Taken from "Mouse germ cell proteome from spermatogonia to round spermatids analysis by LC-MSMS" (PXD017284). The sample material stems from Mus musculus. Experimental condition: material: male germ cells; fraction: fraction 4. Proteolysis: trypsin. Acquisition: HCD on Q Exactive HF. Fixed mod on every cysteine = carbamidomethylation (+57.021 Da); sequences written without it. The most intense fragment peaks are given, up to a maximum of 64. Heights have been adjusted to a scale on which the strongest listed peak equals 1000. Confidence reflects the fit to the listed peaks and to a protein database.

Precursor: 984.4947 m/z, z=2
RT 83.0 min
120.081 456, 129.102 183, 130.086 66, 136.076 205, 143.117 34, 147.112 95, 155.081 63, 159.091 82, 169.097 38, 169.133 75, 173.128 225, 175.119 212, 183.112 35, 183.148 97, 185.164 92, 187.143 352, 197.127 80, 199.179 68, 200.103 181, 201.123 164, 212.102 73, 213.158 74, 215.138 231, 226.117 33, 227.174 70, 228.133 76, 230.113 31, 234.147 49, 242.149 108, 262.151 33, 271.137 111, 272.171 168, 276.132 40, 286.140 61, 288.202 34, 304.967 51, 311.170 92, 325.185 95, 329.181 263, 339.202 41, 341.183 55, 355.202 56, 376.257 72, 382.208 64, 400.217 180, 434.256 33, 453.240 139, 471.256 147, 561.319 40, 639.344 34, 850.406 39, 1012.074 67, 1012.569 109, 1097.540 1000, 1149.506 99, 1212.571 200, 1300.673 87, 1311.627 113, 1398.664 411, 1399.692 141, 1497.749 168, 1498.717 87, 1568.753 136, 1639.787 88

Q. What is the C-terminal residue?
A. Arginine, symbol R.

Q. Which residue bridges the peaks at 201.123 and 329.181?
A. Taking the difference yields 128.058, in agreement with glutamine (Q), residue mass 128.059.

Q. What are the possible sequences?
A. SIQAAVSVDPFYEMLAAR
Estimated confidence: 0.99

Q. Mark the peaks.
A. {"120.081": "imm(F)", "136.076": "imm(Y)", "173.128": "a2", "175.119": "y1", "183.112": "b2-H2O", "200.103": "int QA", "201.123": "b2", "242.149": "int IQ", "271.137": "int QAA", "311.170": "b3-H2O", "329.181": "b3", "382.208": "b4-H2O", "400.217": "b4", "453.240": "b5-H2O", "471.256": "b5", "561.319": "y5", "639.344": "b7-H2O", "1097.540": "y9", "1212.571": "y10", "1311.627": "y11", "1398.664": "y12", "1497.749": "y13", "1568.753": "y14", "1639.787": "y15"}

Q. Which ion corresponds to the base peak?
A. The m/z 1097.540 peak is y9, meaning the last 9 residues (PFYEMLAAR), charge 1+.

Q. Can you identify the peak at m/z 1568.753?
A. The ion y14 accounts for m/z 1568.753: the last 14 residues (AVSVDPFYEMLAAR), charge 1+.

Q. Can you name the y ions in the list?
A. y1, y5, y9, y10, y11, y12, y13, y14 and y15.